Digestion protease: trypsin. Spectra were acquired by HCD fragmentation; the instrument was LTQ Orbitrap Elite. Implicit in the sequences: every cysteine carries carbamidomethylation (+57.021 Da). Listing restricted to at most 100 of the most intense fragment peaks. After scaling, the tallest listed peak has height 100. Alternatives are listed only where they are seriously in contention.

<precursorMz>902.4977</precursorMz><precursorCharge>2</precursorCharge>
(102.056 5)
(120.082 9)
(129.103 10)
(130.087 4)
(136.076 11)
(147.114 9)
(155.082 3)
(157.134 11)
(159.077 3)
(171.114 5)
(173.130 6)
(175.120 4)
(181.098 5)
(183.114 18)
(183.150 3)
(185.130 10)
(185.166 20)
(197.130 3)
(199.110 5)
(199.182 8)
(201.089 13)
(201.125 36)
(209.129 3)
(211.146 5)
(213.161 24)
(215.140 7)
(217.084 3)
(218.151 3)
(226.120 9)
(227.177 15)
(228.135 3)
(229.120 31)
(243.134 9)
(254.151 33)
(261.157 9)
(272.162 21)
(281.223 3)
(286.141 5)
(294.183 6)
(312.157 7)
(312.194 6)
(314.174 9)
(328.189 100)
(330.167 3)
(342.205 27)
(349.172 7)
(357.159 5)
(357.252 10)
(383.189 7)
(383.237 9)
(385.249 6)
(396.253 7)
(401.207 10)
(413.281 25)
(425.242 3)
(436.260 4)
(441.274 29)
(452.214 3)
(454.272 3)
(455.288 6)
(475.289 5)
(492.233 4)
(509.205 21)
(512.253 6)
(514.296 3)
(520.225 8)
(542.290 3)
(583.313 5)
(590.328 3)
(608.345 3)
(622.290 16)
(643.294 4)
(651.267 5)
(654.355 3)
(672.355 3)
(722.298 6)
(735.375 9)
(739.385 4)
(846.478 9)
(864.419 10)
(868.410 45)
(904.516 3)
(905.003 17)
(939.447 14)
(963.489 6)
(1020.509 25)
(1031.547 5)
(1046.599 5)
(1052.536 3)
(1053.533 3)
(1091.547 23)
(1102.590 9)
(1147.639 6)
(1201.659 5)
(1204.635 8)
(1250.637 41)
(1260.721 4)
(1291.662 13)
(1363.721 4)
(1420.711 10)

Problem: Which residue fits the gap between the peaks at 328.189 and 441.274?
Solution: The residue mass of leucine or isoleucine (L/I) is 113.084, which matches the gap of 113.085.

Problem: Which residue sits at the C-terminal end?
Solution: K = lysine.

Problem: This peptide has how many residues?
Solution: The peptide has 17 residues.

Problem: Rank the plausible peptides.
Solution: LVDILPTLAPGAMYMAK
Estimated probability: 99%

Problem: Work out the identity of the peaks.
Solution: y1-18 (129.103); y1-17 (130.087); imm(Y) (136.076); y1 (147.114); a2 (185.166); y2-17 (201.125); b2 (213.161); y2 (218.151); APG internal (226.120); LPT-18 internal (294.183); LPT internal (312.194); b3 (328.189); DIL internal (342.205); PGAM internal (357.159); a4 (413.281); b4 (441.274); y4 (512.253); PGAMY internal (520.225); y5 (643.294); PGAMYM internal (651.267); y8 (868.410); y9 (939.447); y10 (1052.536); y10 13C (1053.533); y12 (1250.637); y13 (1363.721)

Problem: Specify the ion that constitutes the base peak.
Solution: The peak at m/z 328.189 belongs to b3, i.e. the first 3 residues (LVD), charge 1+.

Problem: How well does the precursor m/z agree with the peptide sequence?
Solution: Calculation gives m/z 902.4910, hence an error of +7.4 ppm.